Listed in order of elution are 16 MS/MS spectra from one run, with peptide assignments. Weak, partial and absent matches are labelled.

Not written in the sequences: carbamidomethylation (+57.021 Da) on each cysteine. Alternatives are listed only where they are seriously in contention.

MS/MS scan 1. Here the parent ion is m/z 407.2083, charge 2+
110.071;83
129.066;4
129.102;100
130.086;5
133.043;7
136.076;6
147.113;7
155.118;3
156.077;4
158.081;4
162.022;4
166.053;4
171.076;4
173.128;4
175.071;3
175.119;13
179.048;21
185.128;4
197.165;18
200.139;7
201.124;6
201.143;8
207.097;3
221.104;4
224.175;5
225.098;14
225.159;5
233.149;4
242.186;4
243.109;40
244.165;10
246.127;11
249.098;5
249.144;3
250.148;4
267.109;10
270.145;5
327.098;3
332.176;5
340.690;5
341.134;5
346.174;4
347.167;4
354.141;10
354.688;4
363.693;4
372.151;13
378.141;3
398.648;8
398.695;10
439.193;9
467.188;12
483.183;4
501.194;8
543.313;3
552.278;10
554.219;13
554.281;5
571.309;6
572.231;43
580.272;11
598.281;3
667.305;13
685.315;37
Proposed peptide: no reliable match

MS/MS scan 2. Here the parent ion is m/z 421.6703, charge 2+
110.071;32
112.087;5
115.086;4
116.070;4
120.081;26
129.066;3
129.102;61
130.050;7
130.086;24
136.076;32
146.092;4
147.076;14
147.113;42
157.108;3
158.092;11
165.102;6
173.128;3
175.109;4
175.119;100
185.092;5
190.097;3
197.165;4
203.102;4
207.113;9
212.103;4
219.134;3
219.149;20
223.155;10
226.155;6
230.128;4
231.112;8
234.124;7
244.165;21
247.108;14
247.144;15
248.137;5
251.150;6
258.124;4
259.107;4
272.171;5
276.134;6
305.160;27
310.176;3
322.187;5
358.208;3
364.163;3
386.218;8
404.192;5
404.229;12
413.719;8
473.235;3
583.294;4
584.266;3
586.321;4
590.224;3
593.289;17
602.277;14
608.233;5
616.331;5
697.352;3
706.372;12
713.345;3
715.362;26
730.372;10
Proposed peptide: AYEDGCK (tentative, 45%); else other (tentative, 55%)
Peak labels:
129.10	y1-H2O
147.11	y1
136.08	imm Y
130.09	y1-NH3
207.11	a2
608.23	y5
364.16	y3
590.22	y5-H2O
Another precursor seems to contribute: KLEDNPK (2+), giving y2 244.17, y3 358.21, y4 473.24, y5 602.28, b6 697.35, y6 715.36

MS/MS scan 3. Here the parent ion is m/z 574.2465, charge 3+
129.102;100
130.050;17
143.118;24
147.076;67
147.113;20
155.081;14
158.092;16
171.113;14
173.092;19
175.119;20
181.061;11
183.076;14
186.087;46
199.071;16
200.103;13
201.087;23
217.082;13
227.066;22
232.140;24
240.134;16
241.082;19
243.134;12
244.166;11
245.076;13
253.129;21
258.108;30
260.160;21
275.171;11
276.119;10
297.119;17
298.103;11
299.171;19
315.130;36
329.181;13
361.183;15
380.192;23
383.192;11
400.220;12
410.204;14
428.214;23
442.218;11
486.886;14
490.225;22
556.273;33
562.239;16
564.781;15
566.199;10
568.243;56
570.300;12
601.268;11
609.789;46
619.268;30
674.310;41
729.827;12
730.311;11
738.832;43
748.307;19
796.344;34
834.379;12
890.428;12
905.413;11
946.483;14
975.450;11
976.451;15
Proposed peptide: EDEEGREKEEEEGR (confident, 99%)
Molecular formula: C66H105N21O33
Theoretical neutral mass: 1719.7184 Da
Precursor mass error: -0.4 ppm
Backbone bonds with an ion: 10 of 13
Peak labels:
568.24	precursor-H2O+++
609.79	y10++
738.83	y12++
674.31	y11++
796.34	y13++
619.27	y5
232.14	y2
490.23	y4
227.07	b2-H2O
175.12	y1
748.31	y6
158.09	y1-NH3
361.18	y3
245.08	b2
217.08	a2
729.83	y12-H2O++

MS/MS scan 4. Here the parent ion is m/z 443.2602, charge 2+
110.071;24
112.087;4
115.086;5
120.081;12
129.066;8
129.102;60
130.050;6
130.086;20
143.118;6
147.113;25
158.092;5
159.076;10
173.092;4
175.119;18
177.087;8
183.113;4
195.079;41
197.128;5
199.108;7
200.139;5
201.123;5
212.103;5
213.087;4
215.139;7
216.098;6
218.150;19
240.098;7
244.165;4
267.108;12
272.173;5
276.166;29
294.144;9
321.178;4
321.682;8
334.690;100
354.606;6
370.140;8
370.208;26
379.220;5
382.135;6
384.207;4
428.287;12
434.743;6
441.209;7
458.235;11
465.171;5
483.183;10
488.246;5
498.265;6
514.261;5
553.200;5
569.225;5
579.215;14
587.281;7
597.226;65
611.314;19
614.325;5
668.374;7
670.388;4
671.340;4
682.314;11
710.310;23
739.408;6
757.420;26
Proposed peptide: QLQQGLAK (tentative, 45%); else other (tentative, 55%)
Peak labels:
129.10	y1-H2O
370.21	b3
147.11	y1
130.09	y1-NH3
218.15	y2
668.37	b6
498.27	b4
434.74	precursor-NH3++
739.41	b7
200.14	y2-H2O
201.12	y2-NH3

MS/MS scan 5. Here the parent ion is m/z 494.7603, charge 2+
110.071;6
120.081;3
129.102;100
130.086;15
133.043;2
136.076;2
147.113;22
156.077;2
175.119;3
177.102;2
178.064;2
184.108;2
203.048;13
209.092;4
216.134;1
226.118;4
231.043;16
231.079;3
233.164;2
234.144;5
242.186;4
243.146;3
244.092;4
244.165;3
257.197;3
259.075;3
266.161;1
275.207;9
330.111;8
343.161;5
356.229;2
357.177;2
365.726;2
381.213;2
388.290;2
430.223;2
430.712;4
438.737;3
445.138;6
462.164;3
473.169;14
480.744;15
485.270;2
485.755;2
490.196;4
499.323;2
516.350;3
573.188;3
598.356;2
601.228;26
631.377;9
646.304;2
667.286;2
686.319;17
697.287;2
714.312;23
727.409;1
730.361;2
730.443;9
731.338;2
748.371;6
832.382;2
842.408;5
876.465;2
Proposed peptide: no reliable match

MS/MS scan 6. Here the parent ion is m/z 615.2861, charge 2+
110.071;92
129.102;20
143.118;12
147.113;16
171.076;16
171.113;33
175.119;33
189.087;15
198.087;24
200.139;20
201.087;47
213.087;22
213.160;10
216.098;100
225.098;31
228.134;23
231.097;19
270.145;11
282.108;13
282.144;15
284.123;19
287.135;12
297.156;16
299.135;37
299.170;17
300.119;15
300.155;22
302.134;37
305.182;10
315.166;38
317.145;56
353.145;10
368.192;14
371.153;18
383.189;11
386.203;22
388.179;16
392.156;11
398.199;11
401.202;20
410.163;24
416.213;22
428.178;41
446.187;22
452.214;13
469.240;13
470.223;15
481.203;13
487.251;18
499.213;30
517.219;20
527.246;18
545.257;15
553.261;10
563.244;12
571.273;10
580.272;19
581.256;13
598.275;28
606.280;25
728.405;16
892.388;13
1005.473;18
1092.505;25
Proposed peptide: HSLAEEEESAK (confident, 99%)
Molecular formula: C50H80N14O22
Theoretical neutral mass: 1228.5572 Da
Precursor mass error: +0.4 ppm
Backbone bonds with an ion: 5 of 10
Peak labels:
110.07	imm H
225.10	b2
606.28	precursor-H2O++
1092.51	y10
416.21	y4-H2O
200.14	y2-H2O
129.10	y1-H2O
1005.47	y9
147.11	y1
545.26	y5-H2O
892.39	y8
305.18	y3

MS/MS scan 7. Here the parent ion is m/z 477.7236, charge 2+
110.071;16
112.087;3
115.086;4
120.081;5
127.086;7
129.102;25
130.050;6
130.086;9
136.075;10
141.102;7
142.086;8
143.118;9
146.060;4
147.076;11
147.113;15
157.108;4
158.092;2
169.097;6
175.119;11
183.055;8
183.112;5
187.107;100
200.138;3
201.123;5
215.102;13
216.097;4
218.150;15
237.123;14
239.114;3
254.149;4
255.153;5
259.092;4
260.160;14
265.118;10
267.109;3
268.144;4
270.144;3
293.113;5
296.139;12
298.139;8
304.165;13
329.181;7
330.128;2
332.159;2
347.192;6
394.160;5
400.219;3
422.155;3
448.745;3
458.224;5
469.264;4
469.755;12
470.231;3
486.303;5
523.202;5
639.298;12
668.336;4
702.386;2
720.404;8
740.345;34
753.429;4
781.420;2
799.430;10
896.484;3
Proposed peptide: DVTYEEAK (fairly confident, 90%)
Molecular formula: C41H63N9O17
Theoretical neutral mass: 953.4342 Da
Precursor mass error: -1.6 ppm
Backbone bonds with an ion: 5 of 7
Peak labels:
187.11	a2
740.35	y6
129.10	y1-H2O
147.11	y1
218.15	y2
237.12	internal-TY-CO
215.10	b2
639.30	y5
136.08	imm Y
265.12	internal-TY
130.09	y1-NH3
298.14	b3-H2O
329.18	y3-H2O
347.19	y3
394.16	internal-TYE
201.12	y2-NH3
293.11	internal-YE
458.22	y4-H2O
523.20	internal-TYEE
259.09	internal-EE
200.14	y2-H2O
422.16	internal-YEE
330.13	internal-EEA
Another precursor seems to contribute: RPSEPTLR (2+), giving y1 175.12, b4 470.23, y4 486.30, b6 668.34, b7 781.42, y7 799.43

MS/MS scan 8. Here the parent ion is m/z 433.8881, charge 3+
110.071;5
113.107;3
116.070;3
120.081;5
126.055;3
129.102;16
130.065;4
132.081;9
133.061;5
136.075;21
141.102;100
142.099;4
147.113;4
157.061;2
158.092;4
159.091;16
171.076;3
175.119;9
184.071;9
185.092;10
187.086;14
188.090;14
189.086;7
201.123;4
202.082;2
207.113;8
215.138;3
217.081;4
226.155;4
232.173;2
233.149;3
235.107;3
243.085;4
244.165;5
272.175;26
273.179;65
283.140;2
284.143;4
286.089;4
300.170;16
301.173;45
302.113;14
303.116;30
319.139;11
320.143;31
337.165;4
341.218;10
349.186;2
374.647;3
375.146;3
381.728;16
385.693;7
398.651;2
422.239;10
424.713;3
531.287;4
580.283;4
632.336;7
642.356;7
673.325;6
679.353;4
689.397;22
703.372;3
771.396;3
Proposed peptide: SESPKEPEQLR (doubtful, 30%); else other (leaning, 70%)
Peak labels:
175.12	y1
642.36	y5
189.09	a2
158.09	y1-NH3
217.08	b2
771.40	y6

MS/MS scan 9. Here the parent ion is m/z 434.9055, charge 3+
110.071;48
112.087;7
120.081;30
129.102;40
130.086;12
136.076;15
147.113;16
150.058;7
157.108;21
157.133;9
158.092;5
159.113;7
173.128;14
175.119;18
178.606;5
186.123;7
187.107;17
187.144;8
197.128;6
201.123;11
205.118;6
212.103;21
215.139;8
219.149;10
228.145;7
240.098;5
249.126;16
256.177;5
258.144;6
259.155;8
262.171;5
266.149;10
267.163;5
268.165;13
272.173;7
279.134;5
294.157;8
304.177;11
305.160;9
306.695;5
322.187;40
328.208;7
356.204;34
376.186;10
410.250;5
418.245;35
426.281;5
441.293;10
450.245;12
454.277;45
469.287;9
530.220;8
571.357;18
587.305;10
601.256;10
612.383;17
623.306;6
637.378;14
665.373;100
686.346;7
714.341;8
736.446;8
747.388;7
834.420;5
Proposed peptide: RAQISTEQLEK (fairly confident, 90%)
Molecular formula: C54H95N17O20
Theoretical neutral mass: 1301.6939 Da
Precursor mass error: +0.6 ppm
Backbone bonds with an ion: 6 of 10
Peak labels:
129.10	y1-H2O
356.20	b3
147.11	y1
130.09	y1-NH3
441.29	a4
469.29	b4
259.16	y4++
112.09	imm R-NH3
328.21	a3
747.39	y6
228.15	b2
258.14	y2-H2O
178.61	b3++
834.42	y7

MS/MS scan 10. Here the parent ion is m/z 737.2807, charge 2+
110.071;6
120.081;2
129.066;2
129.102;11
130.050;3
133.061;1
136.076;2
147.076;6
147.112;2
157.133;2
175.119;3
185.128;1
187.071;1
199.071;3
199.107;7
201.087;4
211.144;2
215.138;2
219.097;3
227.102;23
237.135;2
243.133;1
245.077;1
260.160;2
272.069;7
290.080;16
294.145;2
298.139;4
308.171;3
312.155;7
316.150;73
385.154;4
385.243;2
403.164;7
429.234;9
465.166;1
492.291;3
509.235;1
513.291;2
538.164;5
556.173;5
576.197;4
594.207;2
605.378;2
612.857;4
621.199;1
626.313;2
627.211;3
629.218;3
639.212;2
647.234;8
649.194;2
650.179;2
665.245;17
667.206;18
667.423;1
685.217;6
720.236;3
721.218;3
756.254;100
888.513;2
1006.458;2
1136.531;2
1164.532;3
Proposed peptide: unknown

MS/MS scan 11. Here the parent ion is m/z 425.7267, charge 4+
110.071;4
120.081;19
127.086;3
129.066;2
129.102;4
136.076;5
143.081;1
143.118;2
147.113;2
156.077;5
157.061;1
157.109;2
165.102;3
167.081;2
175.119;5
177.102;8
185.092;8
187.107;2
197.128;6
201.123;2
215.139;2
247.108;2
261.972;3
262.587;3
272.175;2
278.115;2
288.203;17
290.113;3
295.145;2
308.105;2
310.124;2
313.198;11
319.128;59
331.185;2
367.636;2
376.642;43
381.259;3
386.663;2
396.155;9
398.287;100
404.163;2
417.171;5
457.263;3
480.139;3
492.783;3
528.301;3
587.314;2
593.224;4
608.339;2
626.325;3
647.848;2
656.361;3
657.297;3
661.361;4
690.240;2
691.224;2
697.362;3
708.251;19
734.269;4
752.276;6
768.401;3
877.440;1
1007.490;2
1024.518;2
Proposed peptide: no peptide assigned

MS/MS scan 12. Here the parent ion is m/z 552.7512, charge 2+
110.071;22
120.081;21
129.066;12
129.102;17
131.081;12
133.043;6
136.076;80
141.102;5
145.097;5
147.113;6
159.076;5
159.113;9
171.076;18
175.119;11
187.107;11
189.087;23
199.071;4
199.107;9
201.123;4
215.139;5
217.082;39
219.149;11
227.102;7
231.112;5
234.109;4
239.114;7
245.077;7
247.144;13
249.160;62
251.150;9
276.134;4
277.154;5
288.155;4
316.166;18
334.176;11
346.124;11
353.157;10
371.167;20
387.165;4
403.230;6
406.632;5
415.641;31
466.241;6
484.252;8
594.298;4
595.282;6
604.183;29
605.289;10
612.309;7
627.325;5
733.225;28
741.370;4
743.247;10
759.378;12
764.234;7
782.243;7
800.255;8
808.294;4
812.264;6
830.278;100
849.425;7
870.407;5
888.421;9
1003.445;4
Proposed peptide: no peptide assigned

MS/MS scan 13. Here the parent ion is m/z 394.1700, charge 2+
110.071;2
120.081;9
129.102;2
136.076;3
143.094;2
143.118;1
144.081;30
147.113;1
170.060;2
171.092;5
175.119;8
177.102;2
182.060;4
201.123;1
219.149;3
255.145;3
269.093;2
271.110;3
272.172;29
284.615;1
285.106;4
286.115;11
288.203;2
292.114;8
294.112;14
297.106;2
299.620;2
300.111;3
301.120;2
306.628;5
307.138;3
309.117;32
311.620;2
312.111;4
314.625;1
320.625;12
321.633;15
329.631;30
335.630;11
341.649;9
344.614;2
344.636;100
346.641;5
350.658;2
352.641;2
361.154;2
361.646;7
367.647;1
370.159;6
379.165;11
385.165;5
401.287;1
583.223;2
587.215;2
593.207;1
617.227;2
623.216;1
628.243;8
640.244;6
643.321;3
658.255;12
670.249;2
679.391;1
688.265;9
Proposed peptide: unassigned

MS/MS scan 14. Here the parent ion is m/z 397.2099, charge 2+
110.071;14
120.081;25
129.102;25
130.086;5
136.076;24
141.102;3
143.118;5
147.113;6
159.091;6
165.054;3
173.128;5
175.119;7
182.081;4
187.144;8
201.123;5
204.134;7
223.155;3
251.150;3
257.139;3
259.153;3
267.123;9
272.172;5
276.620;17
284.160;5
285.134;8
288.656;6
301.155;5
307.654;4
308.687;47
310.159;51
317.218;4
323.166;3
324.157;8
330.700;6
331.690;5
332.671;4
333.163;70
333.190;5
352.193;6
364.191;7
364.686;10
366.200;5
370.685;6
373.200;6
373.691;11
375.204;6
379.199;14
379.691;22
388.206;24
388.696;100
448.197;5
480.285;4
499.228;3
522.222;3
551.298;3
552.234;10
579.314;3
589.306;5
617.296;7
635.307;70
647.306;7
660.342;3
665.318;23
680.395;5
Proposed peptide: none found

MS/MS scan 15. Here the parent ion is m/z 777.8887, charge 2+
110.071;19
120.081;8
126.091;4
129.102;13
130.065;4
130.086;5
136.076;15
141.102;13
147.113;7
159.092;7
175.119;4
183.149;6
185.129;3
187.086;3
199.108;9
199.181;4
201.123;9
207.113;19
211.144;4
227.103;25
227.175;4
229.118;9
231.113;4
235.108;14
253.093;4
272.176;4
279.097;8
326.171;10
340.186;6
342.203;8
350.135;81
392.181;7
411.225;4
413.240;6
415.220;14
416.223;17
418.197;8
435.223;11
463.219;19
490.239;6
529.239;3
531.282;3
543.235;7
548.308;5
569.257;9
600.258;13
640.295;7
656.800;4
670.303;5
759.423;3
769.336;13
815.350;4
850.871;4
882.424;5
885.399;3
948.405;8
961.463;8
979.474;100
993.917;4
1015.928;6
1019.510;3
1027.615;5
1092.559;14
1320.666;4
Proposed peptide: no confident match

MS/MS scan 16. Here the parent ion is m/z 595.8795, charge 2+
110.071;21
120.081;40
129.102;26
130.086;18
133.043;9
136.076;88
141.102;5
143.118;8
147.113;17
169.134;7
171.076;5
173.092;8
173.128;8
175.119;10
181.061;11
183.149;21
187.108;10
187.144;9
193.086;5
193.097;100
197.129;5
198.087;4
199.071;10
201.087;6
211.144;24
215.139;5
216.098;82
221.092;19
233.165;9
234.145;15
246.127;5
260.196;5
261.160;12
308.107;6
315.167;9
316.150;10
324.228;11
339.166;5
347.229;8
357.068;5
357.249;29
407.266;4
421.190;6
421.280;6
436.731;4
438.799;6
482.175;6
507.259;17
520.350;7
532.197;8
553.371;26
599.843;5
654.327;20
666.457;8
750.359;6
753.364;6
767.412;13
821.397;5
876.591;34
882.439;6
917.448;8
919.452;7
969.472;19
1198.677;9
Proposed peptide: SQVPIIPVPLK (fairly confident, 95%)
Molecular formula: C57H99N13O14
Theoretical neutral mass: 1189.7434 Da
Precursor mass error: +0.8 ppm
Backbone bonds with an ion: 7 of 10
Peak labels:
216.10	b2
876.59	y8
357.25	y3
553.37	y5
129.10	y1-H2O
130.09	y1-NH3
147.11	y1
324.23	internal-PII
199.07	b2-NH3
315.17	b3
666.46	y6
520.35	internal-PIIPV
438.80	y8++
421.28	internal-PIIP
260.20	y2
198.09	b2-H2O
407.27	internal-IPVP

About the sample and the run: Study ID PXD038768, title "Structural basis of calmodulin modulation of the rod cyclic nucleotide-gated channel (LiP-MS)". Derived from Bos taurus. The sample: material: rod outer segment membranes. Enzyme used for proteolysis: trypsin. Instrument: Orbitrap Exploris 480; fragmentation: HCD.